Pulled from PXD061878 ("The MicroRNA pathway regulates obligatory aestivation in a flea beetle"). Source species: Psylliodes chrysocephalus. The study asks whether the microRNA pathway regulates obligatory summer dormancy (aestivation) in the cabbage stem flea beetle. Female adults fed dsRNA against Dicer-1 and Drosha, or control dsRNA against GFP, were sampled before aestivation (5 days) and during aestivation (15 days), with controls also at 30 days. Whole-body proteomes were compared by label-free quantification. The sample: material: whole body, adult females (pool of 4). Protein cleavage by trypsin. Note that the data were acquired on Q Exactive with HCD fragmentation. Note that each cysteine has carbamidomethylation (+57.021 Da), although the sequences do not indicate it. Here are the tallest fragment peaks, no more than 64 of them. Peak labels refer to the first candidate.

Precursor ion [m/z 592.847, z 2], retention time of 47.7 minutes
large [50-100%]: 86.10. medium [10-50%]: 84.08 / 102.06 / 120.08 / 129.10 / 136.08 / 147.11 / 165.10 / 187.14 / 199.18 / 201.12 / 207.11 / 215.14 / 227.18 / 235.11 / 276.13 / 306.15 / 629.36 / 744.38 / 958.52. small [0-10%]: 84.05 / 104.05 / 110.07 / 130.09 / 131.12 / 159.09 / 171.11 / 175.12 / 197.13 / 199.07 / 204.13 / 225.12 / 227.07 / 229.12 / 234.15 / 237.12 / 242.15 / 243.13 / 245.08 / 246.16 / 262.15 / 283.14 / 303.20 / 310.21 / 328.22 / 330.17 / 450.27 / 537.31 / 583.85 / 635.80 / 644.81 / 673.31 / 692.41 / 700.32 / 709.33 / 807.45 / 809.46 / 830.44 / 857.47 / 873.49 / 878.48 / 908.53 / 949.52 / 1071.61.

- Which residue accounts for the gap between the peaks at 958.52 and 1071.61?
  A residue mass of 113.08, that of leucine or isoleucine (L/I), matches the observed gap of 113.09.

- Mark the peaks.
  {"y_1 +K": 147.11, "y_6": 629.36, "y_7 +D": 744.38, "y_8 +I": 857.47, "y_9 +T": 958.52, "y_10 +L": 1071.61, "b_2 +IL": 227.18, "b_3 +T": 328.22, "y_1-18": 129.10, "y_1-17": 130.09, "b_3-18": 310.21, "a_2": 199.18, "internal-TID": 330.17, "imm(K-17)": 84.08, "imm(L/I)": 86.10}

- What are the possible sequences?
  ILTIDPSNALK (99%)

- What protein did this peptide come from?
  Indole-3-acetaldehyde oxidase (PSYICH_LOCUS2280, A0A9P0CKE7), residues 568 to 578.